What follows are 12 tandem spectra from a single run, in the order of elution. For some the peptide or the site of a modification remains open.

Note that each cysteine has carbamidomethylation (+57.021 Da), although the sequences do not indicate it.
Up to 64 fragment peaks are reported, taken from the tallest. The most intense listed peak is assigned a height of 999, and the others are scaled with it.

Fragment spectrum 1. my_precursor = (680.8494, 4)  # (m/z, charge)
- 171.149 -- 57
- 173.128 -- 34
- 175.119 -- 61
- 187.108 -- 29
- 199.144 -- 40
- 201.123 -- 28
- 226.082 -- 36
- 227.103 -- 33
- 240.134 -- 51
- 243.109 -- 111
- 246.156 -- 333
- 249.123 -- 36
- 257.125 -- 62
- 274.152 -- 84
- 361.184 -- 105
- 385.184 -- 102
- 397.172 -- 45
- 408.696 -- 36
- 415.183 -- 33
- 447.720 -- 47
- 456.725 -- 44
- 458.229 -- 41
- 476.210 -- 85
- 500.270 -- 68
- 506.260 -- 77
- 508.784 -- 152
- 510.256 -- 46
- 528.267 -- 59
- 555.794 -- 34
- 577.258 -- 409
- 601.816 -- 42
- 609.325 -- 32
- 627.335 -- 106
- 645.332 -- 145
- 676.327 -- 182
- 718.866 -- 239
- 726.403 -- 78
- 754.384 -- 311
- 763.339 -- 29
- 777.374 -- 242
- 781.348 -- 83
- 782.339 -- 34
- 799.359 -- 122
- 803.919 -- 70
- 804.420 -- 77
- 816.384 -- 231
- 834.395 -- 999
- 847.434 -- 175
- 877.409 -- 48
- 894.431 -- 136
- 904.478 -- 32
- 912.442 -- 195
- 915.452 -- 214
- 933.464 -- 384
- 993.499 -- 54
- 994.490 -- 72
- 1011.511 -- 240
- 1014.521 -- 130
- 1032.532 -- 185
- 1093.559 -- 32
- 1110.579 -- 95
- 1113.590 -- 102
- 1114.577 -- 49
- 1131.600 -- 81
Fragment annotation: 175.119 is y1, 249.123 is a2, 500.270 is y9-NH3²⁺, 508.784 is y9²⁺, 601.816 is y11²⁺, 645.332 is y12²⁺, 718.866 is y13²⁺, 754.384 is y14²⁺, 803.919 is y15²⁺, 804.420 is y15²⁺ isotope, 847.434 is y16²⁺
Putative peptide: FEGHTKDVLSVAFSADNRQIVSGSR
Reliability: 90%
Mass error: +0.3 ppm | Bonds covered: 8 of 24 | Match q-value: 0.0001
Looks chimeric with: AANQPESTIVVVGTVTDDAR (3+, m/z 681.68): 246.156 is y2, 257.125 is b3, 361.184 is y3, 385.184 is b4, 476.210 is y4, 577.258 is y5, 676.327 is y6, 777.374 is y7, 799.359 is b8, 834.395 is y8, 912.442 is b9, 933.464 is y9, 1011.511 is b10, 1032.532 is y10, 1110.579 is b11, 1131.600 is y11

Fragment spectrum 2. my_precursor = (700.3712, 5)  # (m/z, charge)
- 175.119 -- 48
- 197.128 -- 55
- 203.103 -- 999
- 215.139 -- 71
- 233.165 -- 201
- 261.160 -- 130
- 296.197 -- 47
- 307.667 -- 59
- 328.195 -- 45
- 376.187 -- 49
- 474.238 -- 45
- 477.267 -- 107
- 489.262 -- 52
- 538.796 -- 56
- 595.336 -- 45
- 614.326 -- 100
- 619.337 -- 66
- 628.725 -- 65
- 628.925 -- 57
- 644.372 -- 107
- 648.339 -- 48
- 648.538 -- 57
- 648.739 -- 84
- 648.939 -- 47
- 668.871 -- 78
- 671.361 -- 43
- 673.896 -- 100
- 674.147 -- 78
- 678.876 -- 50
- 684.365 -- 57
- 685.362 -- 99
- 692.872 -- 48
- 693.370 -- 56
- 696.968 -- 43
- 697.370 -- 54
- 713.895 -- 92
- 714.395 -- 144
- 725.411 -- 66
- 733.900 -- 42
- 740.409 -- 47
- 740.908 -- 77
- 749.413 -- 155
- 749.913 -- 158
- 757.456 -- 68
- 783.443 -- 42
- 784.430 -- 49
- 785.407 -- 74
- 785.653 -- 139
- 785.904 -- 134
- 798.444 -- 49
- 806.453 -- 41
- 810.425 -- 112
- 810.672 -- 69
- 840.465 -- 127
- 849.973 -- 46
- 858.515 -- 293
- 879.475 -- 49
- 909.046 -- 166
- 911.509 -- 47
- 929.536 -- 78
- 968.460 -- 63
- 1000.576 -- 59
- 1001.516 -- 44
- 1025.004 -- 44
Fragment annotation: 233.165 is a2, 261.160 is b2, 307.667 is y6²⁺, 477.267 is y5, 614.326 is y6, 619.337 is b10²⁺, 648.339 is y28⁵⁺, 648.538 is y28⁵⁺ isotope, 648.739 is y28⁵⁺ 2nd isotope, 648.939 is y28⁵⁺ 3rd isotope, 668.871 is b11²⁺, 685.362 is y7, 693.370 is b6-NH3, 696.968 is prec-NH3⁵⁺, 725.411 is b12²⁺, 798.444 is y8, 911.509 is b15²⁺, 968.460 is y17²⁺, 1025.004 is y18²⁺
Putative peptide: FLVHNVRELEVLLMQNRVYCGEIAHGVSSK
Reliability: 90%
Mass error: +3.6 ppm | Bonds covered: 10 of 29 | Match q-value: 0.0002

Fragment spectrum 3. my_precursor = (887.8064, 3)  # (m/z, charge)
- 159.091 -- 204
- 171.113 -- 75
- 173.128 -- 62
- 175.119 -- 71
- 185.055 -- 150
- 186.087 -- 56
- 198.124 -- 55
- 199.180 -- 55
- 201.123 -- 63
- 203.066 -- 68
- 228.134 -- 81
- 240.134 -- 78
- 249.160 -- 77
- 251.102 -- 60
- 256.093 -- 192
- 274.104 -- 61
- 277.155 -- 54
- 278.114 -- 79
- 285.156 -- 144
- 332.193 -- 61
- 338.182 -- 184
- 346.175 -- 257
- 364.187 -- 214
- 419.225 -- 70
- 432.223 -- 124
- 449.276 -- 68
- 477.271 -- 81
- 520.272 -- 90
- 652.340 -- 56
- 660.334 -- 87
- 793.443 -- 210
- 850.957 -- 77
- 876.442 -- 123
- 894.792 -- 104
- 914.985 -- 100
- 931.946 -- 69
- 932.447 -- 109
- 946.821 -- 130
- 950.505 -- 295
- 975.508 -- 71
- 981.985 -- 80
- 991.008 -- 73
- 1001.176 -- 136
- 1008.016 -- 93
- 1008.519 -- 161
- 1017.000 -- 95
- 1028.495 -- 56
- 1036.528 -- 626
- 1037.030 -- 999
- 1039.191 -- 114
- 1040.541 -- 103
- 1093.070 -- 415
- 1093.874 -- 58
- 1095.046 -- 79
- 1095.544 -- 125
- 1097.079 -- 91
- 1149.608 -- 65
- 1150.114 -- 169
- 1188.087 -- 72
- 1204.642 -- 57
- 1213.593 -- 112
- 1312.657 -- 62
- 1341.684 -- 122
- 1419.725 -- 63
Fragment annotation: 173.128 is a2, 175.119 is y1, 201.123 is b2, 346.175 is b3-H2O, 364.187 is b3, 449.276 is a4, 477.271 is b4, 793.443 is y14²⁺, 850.957 is y15²⁺, 914.985 is y16²⁺, 950.505 is y17²⁺, 1008.016 is y18²⁺, 1008.519 is y18²⁺ isotope, 1036.528 is y19²⁺, 1037.030 is y19²⁺ isotope, 1093.070 is y20²⁺, 1149.608 is y21²⁺, 1150.114 is y21²⁺ isotope
Putative peptide: LSYLLGDAQDALAIQQRAVIMSER
Reliability: 90%
Mass error: +0.7 ppm | Bonds covered: 10 of 23 | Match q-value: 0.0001
Looks chimeric with: DSAYNYGVCNSKIVALRFENQFVNEITSGQK (4+, m/z 888.69): 203.066 is b2, 274.104 is b3, 332.193 is y3, 419.225 is y4, 520.272 is y5, 876.442 is y8, 975.508 is y9

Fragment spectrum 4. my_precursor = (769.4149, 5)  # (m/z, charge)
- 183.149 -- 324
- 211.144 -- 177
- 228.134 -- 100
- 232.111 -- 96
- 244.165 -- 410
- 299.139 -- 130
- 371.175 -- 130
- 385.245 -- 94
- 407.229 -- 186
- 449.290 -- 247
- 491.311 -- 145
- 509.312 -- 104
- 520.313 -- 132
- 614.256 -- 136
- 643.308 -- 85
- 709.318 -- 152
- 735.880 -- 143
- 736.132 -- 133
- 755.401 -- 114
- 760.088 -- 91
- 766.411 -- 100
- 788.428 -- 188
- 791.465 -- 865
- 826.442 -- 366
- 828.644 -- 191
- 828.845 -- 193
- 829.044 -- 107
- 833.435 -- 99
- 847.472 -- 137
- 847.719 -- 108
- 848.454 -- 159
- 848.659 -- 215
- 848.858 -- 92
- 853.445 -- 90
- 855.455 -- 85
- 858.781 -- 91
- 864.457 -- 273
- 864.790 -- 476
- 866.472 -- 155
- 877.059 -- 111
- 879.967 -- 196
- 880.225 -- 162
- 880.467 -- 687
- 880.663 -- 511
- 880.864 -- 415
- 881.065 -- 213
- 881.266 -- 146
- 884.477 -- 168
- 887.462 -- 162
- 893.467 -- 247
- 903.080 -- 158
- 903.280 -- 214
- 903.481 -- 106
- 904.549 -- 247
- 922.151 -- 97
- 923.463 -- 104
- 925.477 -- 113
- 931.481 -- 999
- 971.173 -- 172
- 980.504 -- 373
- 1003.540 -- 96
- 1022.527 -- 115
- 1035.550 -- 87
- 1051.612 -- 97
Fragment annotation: 244.165 is y2, 299.139 is a2, 385.245 is int IGTI, 407.229 is y3, 520.313 is y4, 755.401 is b18³⁺, 788.428 is b19³⁺, 791.465 is y7, 826.442 is b20³⁺, 833.435 is b13²⁺, 864.457 is b21³⁺, 864.790 is b21³⁺ isotope, 893.467 is b22³⁺, 904.549 is y8, 925.477 is b7, 931.481 is b23³⁺, 980.504 is b24³⁺, 1051.612 is y9
Putative peptide: YYVETRLLQRDVEIRLESVNNSNFIGTILYPK
Reliability: 90%
Mass error: +0.4 ppm | Bonds covered: 13 of 31 | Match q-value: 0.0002

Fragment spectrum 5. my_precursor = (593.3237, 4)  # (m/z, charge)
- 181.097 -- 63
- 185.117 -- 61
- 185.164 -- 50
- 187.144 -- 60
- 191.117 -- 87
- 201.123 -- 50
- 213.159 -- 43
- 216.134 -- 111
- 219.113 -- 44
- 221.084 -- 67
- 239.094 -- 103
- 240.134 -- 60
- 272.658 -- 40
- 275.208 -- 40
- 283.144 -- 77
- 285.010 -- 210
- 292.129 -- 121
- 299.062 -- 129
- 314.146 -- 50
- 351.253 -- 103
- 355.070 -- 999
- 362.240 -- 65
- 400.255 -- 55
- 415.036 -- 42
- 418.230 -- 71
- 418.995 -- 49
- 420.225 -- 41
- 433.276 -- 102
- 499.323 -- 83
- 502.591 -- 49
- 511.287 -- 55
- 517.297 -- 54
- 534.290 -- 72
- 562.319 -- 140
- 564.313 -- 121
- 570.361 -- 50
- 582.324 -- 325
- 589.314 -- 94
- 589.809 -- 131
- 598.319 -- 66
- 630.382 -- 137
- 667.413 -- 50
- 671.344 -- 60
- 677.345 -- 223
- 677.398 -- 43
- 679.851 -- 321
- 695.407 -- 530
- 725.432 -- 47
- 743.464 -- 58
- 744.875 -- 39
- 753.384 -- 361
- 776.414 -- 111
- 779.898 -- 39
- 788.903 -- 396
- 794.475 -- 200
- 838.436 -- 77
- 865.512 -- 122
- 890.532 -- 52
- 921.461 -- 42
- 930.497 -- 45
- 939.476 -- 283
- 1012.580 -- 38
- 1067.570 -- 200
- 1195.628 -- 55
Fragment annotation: 185.164 is int LV-CO, 191.117 is int AF-CO, 201.123 is int IS, 213.159 is int LV, 216.134 is int SK, 219.113 is int AF, 272.658 is y5-H2O²⁺, 275.208 is y2, 292.129 is int YQ, 362.240 is y3, 400.255 is int AISK, 420.225 is int YQK, 433.276 is y4, 502.591 is y12³⁺, 511.287 is b5, 534.290 is y9²⁺, 562.319 is y5, 564.313 is b6-H2O, 582.324 is b6, 589.314 is y10-H2O²⁺, 589.809 is y10-NH3²⁺, 598.319 is y10²⁺, 667.413 is a7, 677.345 is y6, 677.398 is b7-H2O, 679.851 is y11²⁺, 695.407 is b7, 744.875 is y12-NH3²⁺, 753.384 is y12²⁺, 776.414 is y7, 779.898 is y13-H2O²⁺, 788.903 is y13²⁺, 794.475 is b8, 838.436 is y14²⁺, 865.512 is b9, 921.461 is y8-H2O, 930.497 is y16²⁺, 939.476 is y8, 1012.580 is b10, 1067.570 is y9, 1195.628 is y10
Putative peptide: (pyro)-QAISKALVAFYQKYVDEASKK
Reliability: 99%
Mass error: +1.1 ppm | Bonds covered: 15 of 20 | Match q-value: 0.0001

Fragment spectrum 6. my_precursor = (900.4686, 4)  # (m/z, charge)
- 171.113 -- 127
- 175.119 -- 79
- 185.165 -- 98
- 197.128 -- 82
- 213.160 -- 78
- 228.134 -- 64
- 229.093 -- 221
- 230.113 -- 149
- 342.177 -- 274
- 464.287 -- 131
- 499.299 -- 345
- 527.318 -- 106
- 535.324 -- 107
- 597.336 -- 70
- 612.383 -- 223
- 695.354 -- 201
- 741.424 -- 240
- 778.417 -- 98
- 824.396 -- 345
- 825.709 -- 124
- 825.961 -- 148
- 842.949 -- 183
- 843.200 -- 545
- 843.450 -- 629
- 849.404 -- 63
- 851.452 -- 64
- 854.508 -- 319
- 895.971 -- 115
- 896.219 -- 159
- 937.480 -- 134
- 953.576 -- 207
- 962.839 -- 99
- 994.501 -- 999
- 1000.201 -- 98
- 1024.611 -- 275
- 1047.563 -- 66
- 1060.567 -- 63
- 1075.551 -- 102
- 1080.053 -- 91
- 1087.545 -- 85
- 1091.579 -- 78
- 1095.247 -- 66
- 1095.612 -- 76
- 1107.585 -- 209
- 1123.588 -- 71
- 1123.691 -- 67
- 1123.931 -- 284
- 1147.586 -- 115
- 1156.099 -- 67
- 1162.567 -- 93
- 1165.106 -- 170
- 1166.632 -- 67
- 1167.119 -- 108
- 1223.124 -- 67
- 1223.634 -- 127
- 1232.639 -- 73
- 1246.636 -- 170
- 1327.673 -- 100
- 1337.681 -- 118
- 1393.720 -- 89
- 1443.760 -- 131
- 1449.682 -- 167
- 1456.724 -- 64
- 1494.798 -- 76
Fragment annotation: 175.119 is y1, 229.093 is b2, 342.177 is b3, 499.299 is y4, 597.336 is b6, 612.383 is y5, 741.424 is y6, 843.450 is y31⁴⁺, 854.508 is y7, 895.971 is prec-H2O⁴⁺, 896.219 is prec-H2O⁴⁺ isotope, 953.576 is y8, 1024.611 is y9, 1123.691 is y10
Putative peptide: NNILAALGTENTRPSCAAQCVAYVAVIELPINR
Reliability: 90%
Mass error: +1.6 ppm | Bonds covered: 11 of 32 | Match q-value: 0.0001

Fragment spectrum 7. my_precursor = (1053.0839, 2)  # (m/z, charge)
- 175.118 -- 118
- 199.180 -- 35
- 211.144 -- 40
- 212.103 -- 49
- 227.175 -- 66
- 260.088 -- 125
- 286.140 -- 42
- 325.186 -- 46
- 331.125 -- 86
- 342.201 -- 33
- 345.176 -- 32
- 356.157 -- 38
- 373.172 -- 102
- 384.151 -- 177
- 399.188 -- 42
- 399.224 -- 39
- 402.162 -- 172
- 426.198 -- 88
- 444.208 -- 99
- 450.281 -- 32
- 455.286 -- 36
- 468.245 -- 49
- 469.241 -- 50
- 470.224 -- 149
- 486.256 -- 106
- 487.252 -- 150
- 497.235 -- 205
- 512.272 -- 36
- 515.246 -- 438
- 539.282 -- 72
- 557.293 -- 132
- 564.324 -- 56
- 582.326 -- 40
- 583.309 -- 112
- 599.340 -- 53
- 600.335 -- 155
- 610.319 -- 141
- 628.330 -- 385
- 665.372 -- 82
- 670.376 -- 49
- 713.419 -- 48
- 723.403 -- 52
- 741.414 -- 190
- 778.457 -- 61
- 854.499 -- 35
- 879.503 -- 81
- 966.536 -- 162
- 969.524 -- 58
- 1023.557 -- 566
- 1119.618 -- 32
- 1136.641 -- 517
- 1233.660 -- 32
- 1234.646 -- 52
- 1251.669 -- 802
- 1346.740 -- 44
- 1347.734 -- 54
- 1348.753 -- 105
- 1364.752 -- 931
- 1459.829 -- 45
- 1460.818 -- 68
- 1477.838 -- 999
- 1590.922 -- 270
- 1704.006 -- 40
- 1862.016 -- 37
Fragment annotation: 175.118 is y1, 199.180 is int LI-CO, 212.103 is b3-H2O, 227.175 is int LI, 260.088 is int SGD, 286.140 is int GDL, 331.125 is int ASGD, 342.201 is int DLI, 373.172 is int SGDL, 384.151 is b5-H2O, 399.224 is int GDLI, 402.162 is b5, 450.281 is y3, 455.286 is int DLII, 487.252 is a6, 497.235 is b6-H2O, 515.246 is b6, 564.324 is y4, 600.335 is a7, 610.319 is b7-H2O, 628.330 is b7, 665.372 is y5, 713.419 is a8, 723.403 is b8-H2O, 741.414 is b8, 778.457 is y6, 854.499 is b9, 879.503 is y7, 966.536 is y8, 969.524 is b10, 1023.557 is y9, 1119.618 is y10-NH3, 1136.641 is y10, 1233.660 is y11-H2O, 1234.646 is y11-NH3, 1251.669 is y11, 1346.740 is y12-H2O, 1347.734 is y12-NH3, 1364.752 is y12, 1459.829 is y13-H2O, 1460.818 is y13-NH3, 1477.838 is y13, 1590.922 is y14, 1704.006 is y15
Putative peptide: AASGDLIIIDLGSTLTNFKR
Reliability: 99%
Mass error: +0.2 ppm | Bonds covered: 14 of 19 | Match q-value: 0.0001

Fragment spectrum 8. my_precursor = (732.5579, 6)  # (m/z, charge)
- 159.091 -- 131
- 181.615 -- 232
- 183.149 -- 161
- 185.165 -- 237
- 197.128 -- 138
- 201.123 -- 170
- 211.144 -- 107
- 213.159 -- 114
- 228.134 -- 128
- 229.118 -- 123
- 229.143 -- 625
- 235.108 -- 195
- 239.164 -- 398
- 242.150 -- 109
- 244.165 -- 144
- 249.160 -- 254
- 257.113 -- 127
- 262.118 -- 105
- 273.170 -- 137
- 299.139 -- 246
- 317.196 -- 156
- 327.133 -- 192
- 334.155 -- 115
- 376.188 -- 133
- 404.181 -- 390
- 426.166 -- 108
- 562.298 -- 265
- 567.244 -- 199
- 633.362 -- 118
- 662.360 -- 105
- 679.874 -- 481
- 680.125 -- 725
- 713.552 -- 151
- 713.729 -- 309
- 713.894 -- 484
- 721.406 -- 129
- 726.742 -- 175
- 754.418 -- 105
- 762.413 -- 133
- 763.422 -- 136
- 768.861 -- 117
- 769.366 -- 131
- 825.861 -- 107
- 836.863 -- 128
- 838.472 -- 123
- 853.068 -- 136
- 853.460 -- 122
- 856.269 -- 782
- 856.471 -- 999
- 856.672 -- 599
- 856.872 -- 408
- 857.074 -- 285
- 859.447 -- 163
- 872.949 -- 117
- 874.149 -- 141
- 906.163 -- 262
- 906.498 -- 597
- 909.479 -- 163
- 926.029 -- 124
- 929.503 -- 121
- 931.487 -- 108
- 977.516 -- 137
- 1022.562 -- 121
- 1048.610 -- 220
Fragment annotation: 197.128 is b2, 562.298 is y5, 762.413 is y7, 872.949 is y15²⁺, 909.479 is y8, 1022.562 is y9
Putative peptide: VPITDNFVIERKLRQAHQIQCVEDLVHEIFTVGPNFK
Reliability: 60%

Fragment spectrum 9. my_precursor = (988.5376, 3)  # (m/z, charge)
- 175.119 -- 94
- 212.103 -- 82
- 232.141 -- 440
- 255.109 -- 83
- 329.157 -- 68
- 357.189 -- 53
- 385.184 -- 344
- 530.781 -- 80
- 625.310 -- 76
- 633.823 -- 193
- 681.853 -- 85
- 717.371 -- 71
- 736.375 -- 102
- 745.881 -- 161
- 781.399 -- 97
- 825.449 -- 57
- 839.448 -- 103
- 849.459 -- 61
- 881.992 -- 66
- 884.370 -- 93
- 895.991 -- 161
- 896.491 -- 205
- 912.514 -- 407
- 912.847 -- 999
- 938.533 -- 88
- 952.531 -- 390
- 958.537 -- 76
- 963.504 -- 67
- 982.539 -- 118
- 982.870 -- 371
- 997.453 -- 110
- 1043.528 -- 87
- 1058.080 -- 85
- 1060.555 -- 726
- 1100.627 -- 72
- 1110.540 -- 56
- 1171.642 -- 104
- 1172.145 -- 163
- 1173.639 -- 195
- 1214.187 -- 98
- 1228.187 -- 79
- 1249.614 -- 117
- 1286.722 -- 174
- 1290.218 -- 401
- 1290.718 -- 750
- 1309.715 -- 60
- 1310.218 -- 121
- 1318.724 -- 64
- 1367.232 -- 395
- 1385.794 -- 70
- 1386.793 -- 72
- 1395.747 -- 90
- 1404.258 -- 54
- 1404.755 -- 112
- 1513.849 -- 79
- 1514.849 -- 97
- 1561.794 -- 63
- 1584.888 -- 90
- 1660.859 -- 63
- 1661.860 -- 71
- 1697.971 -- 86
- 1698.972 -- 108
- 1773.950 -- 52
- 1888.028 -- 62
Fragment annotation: 175.119 is y1, 212.103 is int PN, 232.141 is y2, 329.157 is y3-NH3, 357.189 is a3, 385.184 is b3, 530.781 is y10²⁺, 625.310 is b11-NH3²⁺, 633.823 is b11²⁺, 681.853 is b12-NH3²⁺, 717.371 is b13-NH3²⁺, 736.375 is y7, 745.881 is b14-NH3²⁺, 781.399 is b15-NH3²⁺, 839.448 is b16²⁺, 849.459 is y8, 884.370 is b8, 895.991 is b17²⁺, 896.491 is b17²⁺ isotope, 912.514 is y26³⁺, 912.847 is y26³⁺ isotope, 952.531 is b18²⁺, 963.504 is y9, 982.539 is prec-H2O³⁺, 982.870 is prec-NH3³⁺, 997.453 is b9, 1043.528 is y10-NH3, 1058.080 is b20²⁺, 1060.555 is y10, 1110.540 is b10, 1171.642 is b23²⁺, 1172.145 is b23²⁺ isotope, 1173.639 is y11, 1228.187 is b24²⁺, 1249.614 is b11-NH3, 1286.722 is y12, 1290.218 is y25²⁺, 1290.718 is y25²⁺ isotope, 1309.715 is b25²⁺, 1310.218 is b25²⁺ isotope, 1385.794 is y13, 1386.793 is y13 isotope, 1513.849 is y15, 1514.849 is y15 isotope, 1561.794 is b15-NH3, 1584.888 is y16, 1660.859 is b16-NH3, 1661.860 is b16-NH3 isotope, 1697.971 is y17, 1698.972 is y17 isotope, 1773.950 is b17-NH3
Putative peptide: (ac)-ADRPCAGNILRIAGAVILPNLGGIYNGR
Reliability: 99%
Mass error: -0.5 ppm | Bonds covered: 20 of 27 | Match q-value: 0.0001

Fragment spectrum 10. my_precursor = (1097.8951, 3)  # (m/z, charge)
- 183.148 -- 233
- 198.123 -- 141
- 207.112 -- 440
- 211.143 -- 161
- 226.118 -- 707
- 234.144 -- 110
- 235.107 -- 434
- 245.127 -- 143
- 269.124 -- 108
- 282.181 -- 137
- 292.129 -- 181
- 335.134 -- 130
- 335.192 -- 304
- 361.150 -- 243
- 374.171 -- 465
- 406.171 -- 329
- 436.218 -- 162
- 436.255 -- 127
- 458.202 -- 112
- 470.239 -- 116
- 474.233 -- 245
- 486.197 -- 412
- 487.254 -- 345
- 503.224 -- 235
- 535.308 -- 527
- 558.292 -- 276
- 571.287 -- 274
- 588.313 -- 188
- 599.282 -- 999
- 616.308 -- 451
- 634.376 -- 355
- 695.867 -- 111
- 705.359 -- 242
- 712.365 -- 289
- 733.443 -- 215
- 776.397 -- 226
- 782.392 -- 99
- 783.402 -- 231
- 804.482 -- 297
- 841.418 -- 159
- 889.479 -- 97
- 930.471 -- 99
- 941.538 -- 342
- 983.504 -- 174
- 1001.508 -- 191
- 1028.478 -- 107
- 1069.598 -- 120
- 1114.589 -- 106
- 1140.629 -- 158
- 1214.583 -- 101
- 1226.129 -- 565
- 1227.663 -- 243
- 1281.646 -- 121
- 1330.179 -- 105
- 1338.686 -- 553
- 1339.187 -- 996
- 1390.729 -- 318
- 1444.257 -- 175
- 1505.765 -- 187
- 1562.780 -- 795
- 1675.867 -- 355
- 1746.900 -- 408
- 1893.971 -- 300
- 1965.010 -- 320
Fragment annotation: 183.148 is int PL-CO, 198.123 is int PQ-CO, 207.112 is a2, 211.143 is int PL, 226.118 is int PQ, 234.144 is y2, 235.107 is b2, 245.127 is int PF, 269.124 is int GNP, 292.129 is b3, 335.134 is int YGN, 335.192 is y3, 374.171 is int PFE, 406.171 is b4, 436.255 is int PLPQ, 470.239 is int PQPF, 486.197 is b5-NH3, 487.254 is int PFEI, 503.224 is b5, 535.308 is y5, 558.292 is int PFEIA, 588.313 is a6, 599.282 is b6-NH3, 616.308 is b6, 634.376 is y6, 695.867 is y13²⁺, 705.359 is int PFEIAF, 712.365 is int PQPFEI, 733.443 is y7, 804.482 is y8, 841.418 is b8, 941.538 is y9, 1069.598 is y10, 1140.629 is y11, 1214.583 is b11, 1226.129 is y23²⁺, 1227.663 is y12, 1281.646 is y24-NH3²⁺, 1330.179 is y25-NH3²⁺, 1338.686 is y25²⁺, 1339.187 is y25²⁺ isotope, 1390.729 is y13, 1505.765 is y14, 1562.780 is y15, 1675.867 is y16, 1746.900 is y17, 1893.971 is y18, 1965.010 is y19
Putative peptide: AYGNPLPQPFEIAFALGDYSAQHAVVSITSK
Reliability: 99%
Mass error: +0.7 ppm | Bonds covered: 24 of 30 | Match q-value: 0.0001

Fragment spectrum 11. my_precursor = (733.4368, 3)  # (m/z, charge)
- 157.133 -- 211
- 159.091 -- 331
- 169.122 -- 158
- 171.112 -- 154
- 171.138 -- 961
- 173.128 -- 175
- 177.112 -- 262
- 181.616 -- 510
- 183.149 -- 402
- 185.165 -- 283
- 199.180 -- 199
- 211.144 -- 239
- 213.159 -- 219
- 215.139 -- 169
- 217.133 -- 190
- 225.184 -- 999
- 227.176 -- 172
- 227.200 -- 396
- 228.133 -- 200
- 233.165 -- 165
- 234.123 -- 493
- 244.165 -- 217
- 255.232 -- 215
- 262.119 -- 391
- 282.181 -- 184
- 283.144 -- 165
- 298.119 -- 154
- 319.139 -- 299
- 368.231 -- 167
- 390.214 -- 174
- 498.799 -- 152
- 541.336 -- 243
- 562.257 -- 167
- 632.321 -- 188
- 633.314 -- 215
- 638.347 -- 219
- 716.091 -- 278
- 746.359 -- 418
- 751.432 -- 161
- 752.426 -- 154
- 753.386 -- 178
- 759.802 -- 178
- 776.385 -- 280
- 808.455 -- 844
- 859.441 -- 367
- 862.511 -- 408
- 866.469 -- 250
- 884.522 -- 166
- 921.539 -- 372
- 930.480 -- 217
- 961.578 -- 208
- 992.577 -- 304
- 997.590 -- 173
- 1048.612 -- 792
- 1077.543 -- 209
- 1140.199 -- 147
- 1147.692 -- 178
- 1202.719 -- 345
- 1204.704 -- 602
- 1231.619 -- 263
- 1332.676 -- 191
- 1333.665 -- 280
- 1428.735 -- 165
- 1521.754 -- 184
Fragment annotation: 159.091 is Imm-W, 298.119 is b2-NH3, 638.347 is y6, 751.432 is y7, 808.455 is y8, 921.539 is y9, 992.577 is y10, 1202.719 is y12
Putative peptide: WQLALILGTPLAIGLGTYAVK
Reliability: 90%
Mass error: +0.5 ppm | Bonds covered: 6 of 20 | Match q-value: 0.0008

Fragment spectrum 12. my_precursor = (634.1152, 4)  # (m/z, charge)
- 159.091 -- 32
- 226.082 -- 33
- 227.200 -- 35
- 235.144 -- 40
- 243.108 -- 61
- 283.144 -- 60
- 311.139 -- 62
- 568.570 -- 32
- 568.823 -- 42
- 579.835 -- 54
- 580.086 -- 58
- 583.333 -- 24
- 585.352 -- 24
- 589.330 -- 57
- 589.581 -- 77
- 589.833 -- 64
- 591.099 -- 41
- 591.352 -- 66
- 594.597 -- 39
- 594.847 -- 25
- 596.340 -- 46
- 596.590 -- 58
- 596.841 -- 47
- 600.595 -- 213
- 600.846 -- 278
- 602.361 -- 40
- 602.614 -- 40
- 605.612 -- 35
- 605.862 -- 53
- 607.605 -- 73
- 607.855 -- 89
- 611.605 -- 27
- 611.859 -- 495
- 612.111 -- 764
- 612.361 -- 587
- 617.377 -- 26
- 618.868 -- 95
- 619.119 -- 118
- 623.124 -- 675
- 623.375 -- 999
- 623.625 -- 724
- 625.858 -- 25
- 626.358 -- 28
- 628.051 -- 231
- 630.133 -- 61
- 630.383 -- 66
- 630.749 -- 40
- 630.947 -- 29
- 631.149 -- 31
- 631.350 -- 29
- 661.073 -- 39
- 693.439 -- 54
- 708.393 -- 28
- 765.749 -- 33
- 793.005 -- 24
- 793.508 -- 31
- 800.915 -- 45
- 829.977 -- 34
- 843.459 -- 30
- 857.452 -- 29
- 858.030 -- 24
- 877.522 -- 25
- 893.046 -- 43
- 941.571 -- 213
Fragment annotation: 226.082 is b2-NH3, 243.108 is b2, 628.051 is y17³⁺, 661.073 is y18³⁺, 693.439 is y12²⁺, 793.005 is y14²⁺, 793.508 is y14²⁺ isotope, 893.046 is y16²⁺, 941.571 is y17²⁺
Putative peptide: NQFYVPAEAKLAFVVRIRGINK
Reliability: 90%
Mass error: -0.5 ppm | Bonds covered: 6 of 21 | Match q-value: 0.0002

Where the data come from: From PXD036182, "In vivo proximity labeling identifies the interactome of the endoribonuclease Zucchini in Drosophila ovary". The sample was taken from Drosophila melanogaster. Conditions of this sample: material: ovary; genotype: transgenic Zucchini-TurboID; treatment: bait: Zucchini-TurboID; extract: streptavidin-enriched biotinylated peptides. The proteins had been digested by trypsin. Acquisition: HCD on Orbitrap Eclipse.